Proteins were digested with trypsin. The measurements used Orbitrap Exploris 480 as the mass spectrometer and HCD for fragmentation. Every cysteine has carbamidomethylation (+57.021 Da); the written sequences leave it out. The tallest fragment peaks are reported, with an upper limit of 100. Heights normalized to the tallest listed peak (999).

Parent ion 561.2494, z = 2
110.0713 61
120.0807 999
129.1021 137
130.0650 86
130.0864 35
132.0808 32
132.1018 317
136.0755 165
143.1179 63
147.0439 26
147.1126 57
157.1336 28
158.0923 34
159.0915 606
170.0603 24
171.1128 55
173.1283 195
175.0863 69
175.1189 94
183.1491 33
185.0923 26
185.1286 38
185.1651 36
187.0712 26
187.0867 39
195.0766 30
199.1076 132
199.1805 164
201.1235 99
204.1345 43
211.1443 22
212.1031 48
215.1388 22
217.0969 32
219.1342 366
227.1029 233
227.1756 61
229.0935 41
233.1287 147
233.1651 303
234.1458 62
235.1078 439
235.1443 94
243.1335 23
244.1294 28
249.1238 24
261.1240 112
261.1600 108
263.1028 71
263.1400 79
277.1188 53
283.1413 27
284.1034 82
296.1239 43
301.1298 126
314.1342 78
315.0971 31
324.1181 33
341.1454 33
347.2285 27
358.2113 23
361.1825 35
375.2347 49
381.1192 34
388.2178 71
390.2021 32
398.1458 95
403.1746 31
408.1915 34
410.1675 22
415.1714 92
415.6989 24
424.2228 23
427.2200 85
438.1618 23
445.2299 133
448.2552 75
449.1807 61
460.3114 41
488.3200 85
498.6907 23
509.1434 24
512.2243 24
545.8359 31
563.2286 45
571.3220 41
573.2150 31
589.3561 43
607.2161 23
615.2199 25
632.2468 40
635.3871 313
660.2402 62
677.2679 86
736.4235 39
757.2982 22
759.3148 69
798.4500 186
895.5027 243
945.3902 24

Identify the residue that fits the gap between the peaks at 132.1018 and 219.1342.
A residue mass of 87.0320, that of serine (S), matches the observed gap of 87.0324.

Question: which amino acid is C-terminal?
It is leucine or isoleucine (L/I).

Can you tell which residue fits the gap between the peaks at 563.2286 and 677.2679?
The difference is 114.0393, which corresponds to asparagine (N), residue mass 114.0429.

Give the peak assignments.
y1 132.1018
y2 219.1342
y4 445.2299
b2 263.1028
b3 449.1807
b4 563.2286
b5 677.2679
y2-H2O 201.1235
y4-H2O 427.2200
b5-NH3 660.2402
b6-NH3 757.2982
a2 235.1078
int PES-H2O 296.1239
int PES 314.1342
int NPE 341.1454
int WNN 415.1714
int WNNP 512.2243
imm(F) 120.0807
imm(W) 159.0915

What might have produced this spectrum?
DFWNNPESI
Conf.: 99%